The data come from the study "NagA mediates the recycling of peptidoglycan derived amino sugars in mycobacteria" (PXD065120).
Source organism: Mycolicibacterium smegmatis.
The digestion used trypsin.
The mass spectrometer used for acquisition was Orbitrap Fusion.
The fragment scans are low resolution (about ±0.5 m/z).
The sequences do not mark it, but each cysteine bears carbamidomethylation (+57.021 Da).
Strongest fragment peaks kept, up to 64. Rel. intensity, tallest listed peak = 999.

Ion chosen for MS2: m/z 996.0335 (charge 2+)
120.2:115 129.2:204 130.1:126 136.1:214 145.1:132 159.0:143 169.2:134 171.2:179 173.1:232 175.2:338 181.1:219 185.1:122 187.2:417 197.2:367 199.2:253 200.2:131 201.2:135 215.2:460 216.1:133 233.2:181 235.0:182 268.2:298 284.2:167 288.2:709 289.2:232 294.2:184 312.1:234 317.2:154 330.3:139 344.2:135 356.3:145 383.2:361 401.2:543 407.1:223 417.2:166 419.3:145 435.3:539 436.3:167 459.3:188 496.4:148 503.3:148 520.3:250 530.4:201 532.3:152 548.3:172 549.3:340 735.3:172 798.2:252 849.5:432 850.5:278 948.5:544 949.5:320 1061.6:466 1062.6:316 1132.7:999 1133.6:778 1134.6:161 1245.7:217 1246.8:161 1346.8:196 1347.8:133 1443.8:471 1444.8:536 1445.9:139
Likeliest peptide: LTADFPTIALVNSVNPYR
Assignment confidence: 0.99
Mods: none
Monoisotopic mass: 1990.0524 Da
Precursor mass error: +0.0 ppm
Bonds covered: 13 of 17
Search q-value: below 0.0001
Protein: Threonine synthase (thrC, A0R220)
Location: 152-169
Protein's organism: Mycolicibacterium smegmatis
Precursor neutral mass: 1990.052 Da
Order taken from the database: L1-T2, A3-D4, S13-V14, P16-Y17
Identified fragments:
F immonium 120.2
Y immonium 136.1
y1 175.2
a2 187.2
b2-H2O 197.2
b2 215.2
b3-H2O 268.2
b4-H2O 383.2
b4 401.2
y3-H2O 417.2
y3 435.3
y3 iso1 436.3
a5 520.3
b5-H2O 530.4
y4-NH3 532.3
b5 548.3
y4 549.3
y6 735.3
y7 849.5
y7 iso1 850.5
y8 948.5
y8 iso1 949.5
y9 1061.6
y9 iso1 1062.6
y10 1132.7
y10 iso1 1133.6
y11 1245.7
y11 iso1 1246.8
y12 1346.8
y12 iso1 1347.8
y13 1443.8